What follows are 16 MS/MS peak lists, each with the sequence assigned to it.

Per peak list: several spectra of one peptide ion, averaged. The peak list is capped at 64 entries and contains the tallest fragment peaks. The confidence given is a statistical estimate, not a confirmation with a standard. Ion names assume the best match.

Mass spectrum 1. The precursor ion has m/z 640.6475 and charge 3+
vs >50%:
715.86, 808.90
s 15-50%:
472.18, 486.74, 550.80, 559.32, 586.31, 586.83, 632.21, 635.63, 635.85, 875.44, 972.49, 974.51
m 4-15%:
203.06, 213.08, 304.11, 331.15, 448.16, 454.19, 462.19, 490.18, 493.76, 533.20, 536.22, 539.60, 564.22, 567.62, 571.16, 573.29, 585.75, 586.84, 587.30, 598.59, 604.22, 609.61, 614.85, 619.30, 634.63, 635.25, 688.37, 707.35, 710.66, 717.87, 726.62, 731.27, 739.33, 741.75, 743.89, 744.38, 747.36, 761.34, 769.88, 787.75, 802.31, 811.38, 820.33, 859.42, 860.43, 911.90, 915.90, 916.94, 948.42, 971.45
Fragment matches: y5 559.32, y8 875.44, y9 972.49, y9²⁺ 486.74, y10²⁺ 550.80, y11²⁺ 586.31, y12²⁺ 635.85, y13²⁺ 715.86, y14²⁺ 808.90, y14³⁺ 539.60, y15²⁺ 859.42, y15³⁺ 573.29, y16²⁺ 916.94, b2 203.06, b3 304.11, b4 490.18, b7 820.33, b8 948.42, y13-NH3²⁺ 707.35, b4-H2O 472.18, b5-H2O 632.21, b6-H2O 731.27, b7-H2O 802.31, a4 462.19, p-H2O³⁺ 634.63, int TWC(cam) 448.16
Potential peptides:
1) SDTWC(cam)VAKPSTQEAALR (prob. 99%)
PTMs: carbamidomethylation on C5 | Backbone bonds with an ion: 10 of 16 | Stretches of unproven order: S10-Q12, E13-R17

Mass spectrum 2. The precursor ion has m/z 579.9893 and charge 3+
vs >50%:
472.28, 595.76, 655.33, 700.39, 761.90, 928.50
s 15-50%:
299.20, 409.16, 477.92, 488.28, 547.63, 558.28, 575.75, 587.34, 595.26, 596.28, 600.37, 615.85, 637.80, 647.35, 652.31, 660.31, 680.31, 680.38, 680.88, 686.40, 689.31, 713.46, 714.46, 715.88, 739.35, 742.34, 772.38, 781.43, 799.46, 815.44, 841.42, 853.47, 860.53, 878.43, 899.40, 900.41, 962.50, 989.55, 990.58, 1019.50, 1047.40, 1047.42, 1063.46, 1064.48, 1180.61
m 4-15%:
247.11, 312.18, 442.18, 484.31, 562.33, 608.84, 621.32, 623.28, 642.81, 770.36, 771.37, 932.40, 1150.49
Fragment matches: y4 472.28, y5 600.37, y6 713.46, y7 860.53, y8 989.55, y10²⁺ 615.85, y11²⁺ 680.38, y12²⁺ 761.90, b5 621.32, b7 878.43, y11²⁺ M+1 680.88
Potential peptides:
1) SKYELQEFLKPSLR (prob. 99%)
PTMs: none | Backbone bonds with an ion: 9 of 13 | Stretches of unproven order: S1-K2, P11-R14

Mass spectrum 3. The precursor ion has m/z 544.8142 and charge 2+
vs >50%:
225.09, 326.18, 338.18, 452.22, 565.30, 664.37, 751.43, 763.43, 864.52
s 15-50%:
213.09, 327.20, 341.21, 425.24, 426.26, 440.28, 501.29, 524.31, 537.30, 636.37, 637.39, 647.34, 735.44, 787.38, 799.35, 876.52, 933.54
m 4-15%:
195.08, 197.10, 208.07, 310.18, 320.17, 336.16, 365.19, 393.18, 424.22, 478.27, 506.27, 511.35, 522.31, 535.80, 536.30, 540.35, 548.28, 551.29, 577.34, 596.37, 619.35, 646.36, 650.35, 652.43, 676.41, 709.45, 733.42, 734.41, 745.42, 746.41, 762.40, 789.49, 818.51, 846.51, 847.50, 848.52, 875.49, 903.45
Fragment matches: y2 213.09, y3 326.18, y4 425.24, y5 524.31, y6 637.39, y7 751.43, y8 864.52, y9²⁺ 501.29, b2 225.09, b3 338.18, b4 452.22, b5 565.30, b6 664.37, b7 763.43, b8 876.52, b9 933.54, y2-H2O 195.08, y7-NH3 734.41, b3-H2O 320.17, b5-NH3 548.28, b6-H2O 646.36, b6-NH3 647.34, b7-H2O 745.42, b7-NH3 746.41, a2 197.10, a4 424.22, a5 537.30, a6 636.37, a7 735.44, a8 848.52, p-H2O²⁺ 535.80, p-NH3²⁺ 536.30, int NIV 327.20, int INI 341.21, int HIN 365.19, int NIVV 426.26, int INIV 440.28, int HINI 478.27
Potential peptides:
1) SHINIVVIGH (prob. 99%)
PTMs: none | Backbone bonds with an ion: 9 of 9 | Stretches of unproven order: none

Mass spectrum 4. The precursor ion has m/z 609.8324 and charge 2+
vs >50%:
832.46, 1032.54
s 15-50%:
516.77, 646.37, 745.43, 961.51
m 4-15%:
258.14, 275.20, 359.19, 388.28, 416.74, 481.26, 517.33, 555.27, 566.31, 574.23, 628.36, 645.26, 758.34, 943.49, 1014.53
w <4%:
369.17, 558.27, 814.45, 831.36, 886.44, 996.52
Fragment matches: y2 275.20, y3 388.28, y4 517.33, y5 646.37, y6 745.43, y7 832.46, y7²⁺ 416.74, y8 961.51, y8²⁺ 481.26, y9 1032.54, y9²⁺ 516.77, y10²⁺ 566.31, b3 258.14, b8 831.36, y5-H2O 628.36, y7-H2O 814.45, y8-H2O 943.49, y9-H2O 1014.53, b4-H2O 369.17, b6-H2O 555.27
Potential peptides:
1) SVAESVEELKK (prob. 99%)
PTMs: none | Backbone bonds with an ion: 9 of 10 | Stretches of unproven order: none

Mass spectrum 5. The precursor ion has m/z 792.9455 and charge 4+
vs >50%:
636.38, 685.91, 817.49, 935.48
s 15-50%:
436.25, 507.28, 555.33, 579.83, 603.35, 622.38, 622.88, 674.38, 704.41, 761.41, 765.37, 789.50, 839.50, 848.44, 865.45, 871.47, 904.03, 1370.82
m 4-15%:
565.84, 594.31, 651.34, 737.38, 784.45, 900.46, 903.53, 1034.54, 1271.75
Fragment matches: y5 603.35, y6 674.38, y7 761.41, y8 848.44, y9 935.48, y10 1034.54, y27³⁺ 900.46, b6 704.41, b7 817.49, b10²⁺ 579.83, b11 1271.75, b11²⁺ 636.38, b12 1370.82, b12²⁺ 685.91, b15²⁺ 839.50, b17²⁺ 903.53, y8-CH4SO 784.45, y9-CH4SO 871.47, a7 789.50, int PPLAG 436.25, int PPLAGA 507.28, b17²⁺ M+1 904.03
Potential peptides:
1) SLLRPHLPPFLVPPLAGASGNVSSSAIM(ox)VPK (prob. 90%)
PTMs: oxidation on M28 | Backbone bonds with an ion: 14 of 30 | Stretches of unproven order: S1-R4, P5-H6, P8-F10, P13-L15, A16-G17, A18-N21, I27-K31

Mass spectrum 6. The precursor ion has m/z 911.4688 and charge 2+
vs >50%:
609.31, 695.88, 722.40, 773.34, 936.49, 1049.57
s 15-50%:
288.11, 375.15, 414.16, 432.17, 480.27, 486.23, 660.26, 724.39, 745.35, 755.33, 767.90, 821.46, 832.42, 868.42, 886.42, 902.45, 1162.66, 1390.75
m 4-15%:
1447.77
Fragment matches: y4 480.27, y5 609.31, y6 722.40, y7 821.46, y8 936.49, y9 1049.57, y10 1162.66, y12 1390.75, y12²⁺ 695.88, y13 1447.77, y13²⁺ 724.39, y14²⁺ 767.90, y15²⁺ 832.42, b3 288.11, b4 375.15, b5 432.17, b7 660.26, b8 773.34, b9 886.42, b5-H2O 414.16, b8-H2O 755.33, b9-H2O 868.42, a8 745.35, p-H2O²⁺ 902.45
Potential peptides:
1) SAESGPMLLDVLEGYLK (prob. 99%)
PTMs: none | Backbone bonds with an ion: 11 of 16 | Stretches of unproven order: S1-A2, P6-M7, G14-K17

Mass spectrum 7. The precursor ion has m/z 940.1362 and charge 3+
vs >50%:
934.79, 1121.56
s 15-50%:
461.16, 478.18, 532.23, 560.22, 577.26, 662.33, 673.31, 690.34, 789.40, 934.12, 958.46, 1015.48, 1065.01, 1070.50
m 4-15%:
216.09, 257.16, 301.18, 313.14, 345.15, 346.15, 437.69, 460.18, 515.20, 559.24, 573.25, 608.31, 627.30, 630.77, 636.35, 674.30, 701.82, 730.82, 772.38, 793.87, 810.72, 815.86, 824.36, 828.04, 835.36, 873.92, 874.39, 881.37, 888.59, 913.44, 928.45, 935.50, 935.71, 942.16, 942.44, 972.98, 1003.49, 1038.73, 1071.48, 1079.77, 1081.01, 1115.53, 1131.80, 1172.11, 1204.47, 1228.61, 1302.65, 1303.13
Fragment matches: y3 301.18, y11²⁺ 608.31, y17²⁺ 958.46, y18²⁺ 1015.48, y19²⁺ 1065.01, y20²⁺ 1121.56, y22²⁺ 1228.61, b2 216.09, b4 478.18, b5 577.26, b6 690.34, b7 789.40, b3-H2O 345.15, b4-H2O 460.18, b4-NH3 461.16, b5-H2O 559.24, b5-NH3 560.22, b6-NH3 673.31, b7-NH3 772.38, b9-H2O 942.44, a6 662.33, p-H2O³⁺ 934.12, b6-NH3 M+1 674.30
Potential peptides:
1) QSFDVIVNGIEQC(cam)IVEAHNNLHPGK (prob. 90%)
PTMs: carbamidomethylation on C13 | Backbone bonds with an ion: 9 of 24 | Stretches of unproven order: Q1-S2, G9-I14, V15-H22, P23-K25

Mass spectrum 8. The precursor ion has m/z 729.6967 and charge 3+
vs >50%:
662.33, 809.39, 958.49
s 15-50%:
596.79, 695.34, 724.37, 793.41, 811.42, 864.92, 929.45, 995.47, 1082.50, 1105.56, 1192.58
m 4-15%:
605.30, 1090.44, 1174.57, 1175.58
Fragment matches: y5 605.30, y6 662.33, y7 809.39, y8 995.47, y9 1082.50, b7 811.42, b8 958.49, b9 1105.56, b10 1192.58, b10²⁺ 596.79, b7-H2O 793.41, b10-H2O 1174.57, b10-H2O M+1 1175.58
Potential peptides:
1) RPLVEESFFSWFGDTELK (prob. 90%)
PTMs: none | Backbone bonds with an ion: 7 of 17 | Stretches of unproven order: R1-S7, D14-K18

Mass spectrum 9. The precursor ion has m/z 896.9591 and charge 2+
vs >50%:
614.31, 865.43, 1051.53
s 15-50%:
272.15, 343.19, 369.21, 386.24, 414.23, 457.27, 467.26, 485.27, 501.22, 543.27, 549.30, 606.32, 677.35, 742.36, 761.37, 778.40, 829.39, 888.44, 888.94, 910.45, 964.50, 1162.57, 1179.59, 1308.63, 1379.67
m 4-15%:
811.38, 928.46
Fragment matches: y5 549.30, y6 606.32, y7 677.35, y8 778.40, y9 865.43, y10 964.50, y11 1051.53, y12 1179.59, y13 1308.63, y14 1379.67, y16²⁺ 761.37, b3 272.15, b4 343.19, b5 414.23, b6 485.27, b7 614.31, b8 742.36, b9 829.39, b10 928.46, y12-NH3 1162.57, b6-H2O 467.26, b9-H2O 811.38, b10-H2O 910.45, a5 386.24, a6 457.27, p-NH3²⁺ 888.44, p-NH3²⁺ M+1 888.94
Potential peptides:
1) SALAAAEQSVSTAGSAIMK (prob. 99%)
PTMs: none | Backbone bonds with an ion: 12 of 18 | Stretches of unproven order: S1-L3, S15-K19

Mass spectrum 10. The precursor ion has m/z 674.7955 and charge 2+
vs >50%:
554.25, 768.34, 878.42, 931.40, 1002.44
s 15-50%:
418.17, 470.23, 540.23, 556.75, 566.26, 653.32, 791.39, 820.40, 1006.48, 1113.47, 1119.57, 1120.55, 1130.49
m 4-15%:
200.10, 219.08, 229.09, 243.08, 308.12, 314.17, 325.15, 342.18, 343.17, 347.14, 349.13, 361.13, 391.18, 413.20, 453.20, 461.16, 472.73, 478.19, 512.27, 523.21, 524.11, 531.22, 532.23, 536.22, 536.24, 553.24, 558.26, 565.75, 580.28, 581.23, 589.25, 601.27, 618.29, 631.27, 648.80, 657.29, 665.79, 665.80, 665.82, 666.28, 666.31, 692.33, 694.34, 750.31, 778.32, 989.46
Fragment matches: y3 391.18, y4 554.25, y5 653.32, y6 768.34, y7 931.40, y8 1002.44, y9 1130.49, y9²⁺ 565.75, y10²⁺ 631.27, b2 219.08, b3 347.14, b4 418.17, b5 581.23, y4-H2O 536.24, y9-NH3 1113.47, y9-H2O²⁺ 556.75, a5 553.24, p-H2O²⁺ 665.79, p-NH3²⁺ 666.28, int QA 200.10, int QAYD 478.19
Potential peptides:
1) SMQAYDVYSER (prob. 99%)
PTMs: none | Backbone bonds with an ion: 8 of 10 | Stretches of unproven order: S9-R11

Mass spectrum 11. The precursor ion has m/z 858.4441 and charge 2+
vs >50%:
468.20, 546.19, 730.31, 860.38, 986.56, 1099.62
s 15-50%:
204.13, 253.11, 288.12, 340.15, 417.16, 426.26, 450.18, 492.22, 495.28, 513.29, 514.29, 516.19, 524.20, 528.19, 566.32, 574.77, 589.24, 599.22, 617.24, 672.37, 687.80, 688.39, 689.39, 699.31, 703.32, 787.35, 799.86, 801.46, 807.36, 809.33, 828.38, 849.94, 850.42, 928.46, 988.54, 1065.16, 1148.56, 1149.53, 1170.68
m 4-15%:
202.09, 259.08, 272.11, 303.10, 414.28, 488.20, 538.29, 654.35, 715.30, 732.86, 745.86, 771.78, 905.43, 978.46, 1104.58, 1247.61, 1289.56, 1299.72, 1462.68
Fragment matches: y2 204.13, y7 688.39, y8 801.46, y10 986.56, y11 1099.62, y12 1170.68, y13 1299.72, b3 288.12, b4 417.16, b5 546.19, b6 617.24, b7 730.31, b5-H2O 528.19, b6-H2O 599.22, a6 589.24, p-NH3²⁺ 849.94, y7 M+1 689.39
Potential peptides:
1) TDAEEALQGLNGSLIGK (prob. 95%)
PTMs: none | Backbone bonds with an ion: 8 of 16 | Stretches of unproven order: T1-A3, Q8-G9, N11-I15, G16-K17

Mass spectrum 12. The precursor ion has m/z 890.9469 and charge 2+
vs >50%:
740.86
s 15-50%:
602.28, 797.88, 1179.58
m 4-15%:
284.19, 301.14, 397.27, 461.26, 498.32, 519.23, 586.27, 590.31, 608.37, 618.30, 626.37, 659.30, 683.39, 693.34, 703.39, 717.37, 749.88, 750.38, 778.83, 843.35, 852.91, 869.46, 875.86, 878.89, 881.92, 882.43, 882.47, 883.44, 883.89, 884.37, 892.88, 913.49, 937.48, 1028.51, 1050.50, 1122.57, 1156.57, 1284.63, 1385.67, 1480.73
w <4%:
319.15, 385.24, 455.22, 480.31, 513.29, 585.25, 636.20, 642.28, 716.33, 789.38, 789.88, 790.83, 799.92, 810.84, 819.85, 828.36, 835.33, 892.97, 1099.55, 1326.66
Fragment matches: y4 461.26, y5 590.31, y6 703.39, y8 937.48, y10 1122.57, y11 1179.58, y14 1480.73, y14²⁺ 740.86, y15²⁺ 797.88, b3 301.14, b5 455.22, b6 602.28, b7 659.30, b8 716.33, b6-NH3 585.25, b7-NH3 642.28, p-H2O²⁺ 881.92, p-NH3²⁺ 882.43
Potential peptides:
1) SVNPGFGGQSFIESQVK (prob. 99%)
PTMs: none | Backbone bonds with an ion: 10 of 16 | Stretches of unproven order: S1-V2, P4-G5, S10-F11, S14-K17

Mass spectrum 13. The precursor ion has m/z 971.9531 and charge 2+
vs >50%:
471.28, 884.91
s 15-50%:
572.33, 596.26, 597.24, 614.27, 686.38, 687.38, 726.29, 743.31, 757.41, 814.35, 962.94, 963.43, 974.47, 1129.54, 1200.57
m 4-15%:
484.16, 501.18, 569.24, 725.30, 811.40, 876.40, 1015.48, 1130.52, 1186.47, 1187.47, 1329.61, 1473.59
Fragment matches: y4 471.28, y5 572.33, y6 686.38, y7 757.41, y9 1015.48, y10 1129.54, y11 1200.57, y12 1329.61, y16²⁺ 884.91, b5 501.18, b6 614.27, b7 743.31, b8 814.35, b11 1186.47, y16-NH3²⁺ 876.40, b5-NH3 484.16, b6-H2O 596.26, b6-NH3 597.24, b7-H2O 725.30, b7-NH3 726.29, p-H2O²⁺ 962.94, p-NH3²⁺ 963.43, int PDNLE 569.24, y10 M+1 1130.52, b11 M+1 1187.47
Potential peptides:
1) SSPDNLEANEEANTPLNK (prob. 99%)
PTMs: none | Backbone bonds with an ion: 10 of 17 | Stretches of unproven order: P3-N5, P15-K18

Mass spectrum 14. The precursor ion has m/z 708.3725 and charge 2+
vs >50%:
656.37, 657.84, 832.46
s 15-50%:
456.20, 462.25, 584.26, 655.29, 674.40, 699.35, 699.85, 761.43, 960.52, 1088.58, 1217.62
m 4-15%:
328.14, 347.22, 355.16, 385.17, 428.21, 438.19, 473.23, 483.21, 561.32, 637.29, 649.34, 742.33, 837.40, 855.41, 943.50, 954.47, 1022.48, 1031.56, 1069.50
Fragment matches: y3 347.22, y4 462.25, y5 561.32, y6 674.40, y7 761.43, y8 832.46, y9 960.52, y10 1031.56, y11 1088.58, y12 1217.62, y13²⁺ 657.84, b3 328.14, b4 385.17, b5 456.20, b6 584.26, b7 655.29, b8 742.33, b9 855.41, b10 954.47, b11 1069.50, y9-NH3 943.50, b5-H2O 438.19, b7-H2O 637.29, b9-H2O 837.40, a5 428.21, p-H2O²⁺ 699.35, p-NH3²⁺ 699.85, int PEGA 355.16, int PEGAQ 483.21
Potential peptides:
1) TPEGAQASLVDTVK (prob. 99%)
PTMs: none | Backbone bonds with an ion: 11 of 13 | Stretches of unproven order: T12-K14

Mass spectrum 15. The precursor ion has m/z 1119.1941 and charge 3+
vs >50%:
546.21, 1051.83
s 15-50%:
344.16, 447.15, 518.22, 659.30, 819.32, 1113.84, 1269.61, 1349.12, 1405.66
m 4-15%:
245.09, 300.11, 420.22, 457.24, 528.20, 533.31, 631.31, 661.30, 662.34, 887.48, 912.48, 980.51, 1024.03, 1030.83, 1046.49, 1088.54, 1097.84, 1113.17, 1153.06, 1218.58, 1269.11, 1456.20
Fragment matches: y3 420.22, y4 533.31, y5 662.34, y7 912.48, y16²⁺ 887.48, y18²⁺ 980.51, y19²⁺ 1024.03, y20²⁺ 1088.54, y21²⁺ 1153.06, y22²⁺ 1218.58, y23²⁺ 1269.11, y24²⁺ 1349.12, y25²⁺ 1405.66, y28³⁺ 1051.83, b3 300.11, b4 447.15, b5 546.21, b6 659.30, b7 819.32, b5-H2O 528.20, a5 518.22, a6 631.31, p-CH4SO³⁺ 1097.84, p-H2O³⁺ 1113.17, int PM(ox) 245.09, int PM(ox)V 344.16, int PM(ox)VL 457.24, y23²⁺ M+1 1269.61
Potential peptides:
1) SDPM(ox)VLC(cam)TMEESGEHIIAGAGELHLEIC(cam)LK (prob. 99%)
PTMs: oxidation on M4, carbamidomethylation on C7 and carbamidomethylation on C28 | Backbone bonds with an ion: 16 of 29 | Stretches of unproven order: S1-D2, G13-E14, H15-L23, H24-L25, C28-K30

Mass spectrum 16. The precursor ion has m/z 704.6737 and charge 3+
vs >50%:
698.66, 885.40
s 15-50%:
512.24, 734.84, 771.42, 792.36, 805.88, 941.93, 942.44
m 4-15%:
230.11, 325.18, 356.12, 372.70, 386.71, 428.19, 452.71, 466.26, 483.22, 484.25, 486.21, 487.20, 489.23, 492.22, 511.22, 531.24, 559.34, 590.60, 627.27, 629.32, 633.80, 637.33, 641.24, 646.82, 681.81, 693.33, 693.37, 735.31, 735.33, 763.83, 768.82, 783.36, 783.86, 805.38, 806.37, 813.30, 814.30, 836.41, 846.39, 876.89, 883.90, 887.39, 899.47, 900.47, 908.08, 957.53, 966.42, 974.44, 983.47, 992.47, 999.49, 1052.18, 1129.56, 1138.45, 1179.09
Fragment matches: y5 559.34, y7 771.42, y8 899.47, y10 1129.56, y11²⁺ 633.80, y13²⁺ 734.84, y14²⁺ 792.36, y15²⁺ 885.40, y15³⁺ 590.60, y16²⁺ 941.93, y17²⁺ 992.47, b2 230.11, b7 846.39, b8 983.47, b8²⁺ 492.22, y14-H2O²⁺ 783.36, y14-NH3²⁺ 783.86, y15-NH3²⁺ 876.89, b3-H2O 325.18, b4-NH3 512.24, b5-NH3 627.27, b8-NH3 966.42, b8-H2O²⁺ 483.22, b13-NH3²⁺ 768.82, b17-H2O²⁺ 974.44, p-H2O³⁺ 698.66, y13²⁺ M+1 735.33, y16²⁺ M+1 942.44
Potential peptides:
1) QTLWDAMHTEQPDLEAVK (prob. 99%)
PTMs: none | Backbone bonds with an ion: 10 of 17 | Stretches of unproven order: A6-M7, T9-E10, P12-D13, L14-K18

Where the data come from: This sample is of Zea mays origin. Fragmentation was carried out by CID.